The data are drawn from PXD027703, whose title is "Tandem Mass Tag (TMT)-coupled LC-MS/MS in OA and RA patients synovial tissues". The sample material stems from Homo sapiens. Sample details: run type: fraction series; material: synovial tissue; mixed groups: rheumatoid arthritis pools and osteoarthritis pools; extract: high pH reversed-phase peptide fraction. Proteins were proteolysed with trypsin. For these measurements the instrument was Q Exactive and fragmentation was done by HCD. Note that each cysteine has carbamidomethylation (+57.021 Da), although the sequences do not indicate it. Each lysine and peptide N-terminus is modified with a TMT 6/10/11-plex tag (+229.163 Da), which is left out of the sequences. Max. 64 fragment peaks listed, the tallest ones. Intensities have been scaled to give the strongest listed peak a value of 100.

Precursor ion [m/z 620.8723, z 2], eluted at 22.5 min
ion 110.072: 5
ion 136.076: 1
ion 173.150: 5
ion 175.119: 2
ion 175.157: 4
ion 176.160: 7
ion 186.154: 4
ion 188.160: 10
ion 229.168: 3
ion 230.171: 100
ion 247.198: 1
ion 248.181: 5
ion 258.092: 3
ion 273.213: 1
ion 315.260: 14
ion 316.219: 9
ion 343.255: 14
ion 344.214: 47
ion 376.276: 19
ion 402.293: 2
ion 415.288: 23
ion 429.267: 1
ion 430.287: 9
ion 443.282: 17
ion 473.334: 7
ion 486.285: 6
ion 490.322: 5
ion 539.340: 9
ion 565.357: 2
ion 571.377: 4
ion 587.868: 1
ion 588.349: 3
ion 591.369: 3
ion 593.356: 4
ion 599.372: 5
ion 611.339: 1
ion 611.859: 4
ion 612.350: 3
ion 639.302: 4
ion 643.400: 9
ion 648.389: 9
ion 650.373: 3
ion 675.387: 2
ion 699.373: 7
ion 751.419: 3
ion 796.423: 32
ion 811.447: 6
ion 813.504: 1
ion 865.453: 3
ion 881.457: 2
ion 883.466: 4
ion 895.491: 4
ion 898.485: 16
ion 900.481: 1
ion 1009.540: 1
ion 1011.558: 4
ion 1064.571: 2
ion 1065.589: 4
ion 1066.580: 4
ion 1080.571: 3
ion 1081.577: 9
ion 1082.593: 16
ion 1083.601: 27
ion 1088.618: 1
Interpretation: ISYGTNK [99%]
Chemical formula: C50[13C]8H95N11[15N]2O16
Bond coverage: 6 of 6
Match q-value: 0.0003
Protein: SWI/SNF-related matrix-associated actin-dependent regulator of chromatin subfamily A member 5 (SMARCA5, O60264)
Taxon: Homo sapiens
Order taken from the database: none
Assignments:
- y1, 376.276
- y2, 490.322
- y3, 591.369
- y4, 648.389
- y5, 811.447
- y6, 898.485
- b1, 343.255
- b2, 430.287
- b3, 593.356
- b4, 650.373
- b5, 751.419
- y6-17, 881.457
- a1, 315.260
- a2, 402.293
- a3, 565.357
- p-18^2, 611.859
- p-17^2, 612.350
- imm(Y), 136.076
- tag ion, 230.171